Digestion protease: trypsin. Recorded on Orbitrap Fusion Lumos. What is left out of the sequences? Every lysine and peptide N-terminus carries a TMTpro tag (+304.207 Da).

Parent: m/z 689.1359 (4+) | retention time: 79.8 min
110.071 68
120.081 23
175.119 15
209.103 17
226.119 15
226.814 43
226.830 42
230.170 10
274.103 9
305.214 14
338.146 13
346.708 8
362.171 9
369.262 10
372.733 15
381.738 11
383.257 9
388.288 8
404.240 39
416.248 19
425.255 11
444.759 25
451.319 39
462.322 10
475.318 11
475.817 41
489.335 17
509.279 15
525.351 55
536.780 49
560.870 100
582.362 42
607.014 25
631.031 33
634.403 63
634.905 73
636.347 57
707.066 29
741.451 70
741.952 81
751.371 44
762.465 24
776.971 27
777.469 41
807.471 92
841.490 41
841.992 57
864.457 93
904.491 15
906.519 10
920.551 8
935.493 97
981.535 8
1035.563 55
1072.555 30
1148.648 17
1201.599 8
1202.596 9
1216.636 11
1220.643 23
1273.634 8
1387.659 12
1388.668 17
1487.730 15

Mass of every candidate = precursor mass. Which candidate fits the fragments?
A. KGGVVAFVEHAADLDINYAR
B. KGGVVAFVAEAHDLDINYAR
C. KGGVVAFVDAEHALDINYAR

KGGVVAFVDAEHALDINYAR, choice C.

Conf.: almost certain
Assignments: y1 at 175.119 | y5 at 636.347 | y6 at 751.371 | y7 at 864.457 | y8 at 935.493 | y9 at 1072.555 | y9^2 at 536.780 | y10 at 1201.599 | y12 at 1387.659 | b1^2 at 369.262 | b4^2 at 475.817 | b5^2 at 525.351 | b6^2 at 560.870 | b7^2 at 634.403 | b9^2 at 741.451 | b10^2 at 776.971 | b11^2 at 841.490 | b12^3 at 607.014 | HA internal at 209.103 | AEH internal at 338.146 | FVD internal at 362.171 | imm H at 110.071 | imm F at 120.081 | tag ion at 305.214 | b7^2+i at 634.905 | b9^2+i at 741.952 | b10^2+i at 777.469 | b11^2+i at 841.992 | y10+i at 1202.596 | y12+i at 1388.668
Looks chimeric with: VASSLSGEILPQMK [z=3] - y1 at 451.319 | b2 at 475.318 | y2 at 582.362 | b5 at 762.465 | y4 at 807.471 | b7 at 906.519 | y5 at 920.551 | b8 at 1035.563 | b9 at 1148.648